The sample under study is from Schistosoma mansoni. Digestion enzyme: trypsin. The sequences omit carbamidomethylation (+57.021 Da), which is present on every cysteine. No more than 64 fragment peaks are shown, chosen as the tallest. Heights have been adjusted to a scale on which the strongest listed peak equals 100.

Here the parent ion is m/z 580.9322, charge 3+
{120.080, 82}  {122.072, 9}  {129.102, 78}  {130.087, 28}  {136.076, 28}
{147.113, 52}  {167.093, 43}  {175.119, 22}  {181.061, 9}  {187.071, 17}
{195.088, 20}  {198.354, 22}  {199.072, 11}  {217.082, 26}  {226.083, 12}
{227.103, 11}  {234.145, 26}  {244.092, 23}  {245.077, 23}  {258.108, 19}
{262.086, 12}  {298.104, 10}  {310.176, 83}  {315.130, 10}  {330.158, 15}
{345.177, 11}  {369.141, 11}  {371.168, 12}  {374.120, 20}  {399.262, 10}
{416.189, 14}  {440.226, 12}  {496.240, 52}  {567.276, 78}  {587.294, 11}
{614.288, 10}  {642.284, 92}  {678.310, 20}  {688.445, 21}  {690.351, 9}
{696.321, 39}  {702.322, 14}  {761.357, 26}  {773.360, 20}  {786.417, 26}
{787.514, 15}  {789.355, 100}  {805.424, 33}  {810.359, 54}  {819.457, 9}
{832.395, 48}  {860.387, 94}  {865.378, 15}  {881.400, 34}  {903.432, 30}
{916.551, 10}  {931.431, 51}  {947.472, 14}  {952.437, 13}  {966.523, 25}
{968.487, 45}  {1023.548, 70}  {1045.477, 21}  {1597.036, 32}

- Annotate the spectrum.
  120.08: imm F; 129.10: y1-H2O; 130.09: y1-NH3; 136.08: imm Y; 147.11: y1; 187.07: internal GE; 226.08: internal NE-H2O; 227.10: internal PE; 244.09: internal NE; 258.11: internal EAG; 310.18: y2; 315.13: internal ANE; 416.19: b4; 440.23: internal GRPE; 496.24: y4; 567.28: y5; 614.29: a6; 642.28: b6; 678.31: y6-H2O; 696.32: y6; 761.36: y14-NH3++; 789.36: b7; 810.36: y7; 832.40: a8; 860.39: b8; 881.40: y8; 903.43: a9; 931.43: b9; 952.44: y9; 1045.48: b10

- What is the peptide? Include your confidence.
  SN[Deamidated]GRPEFAANEAGEYK
Estimated confidence: good

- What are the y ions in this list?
  y1, y2, y4, y5, y6, y7, y8 and y9.

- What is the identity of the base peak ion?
  The annotation at m/z 789.355 is b7, which stands for the first 7 residues (SNGRPEF), charge 1+.

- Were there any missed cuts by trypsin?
  No missed sites.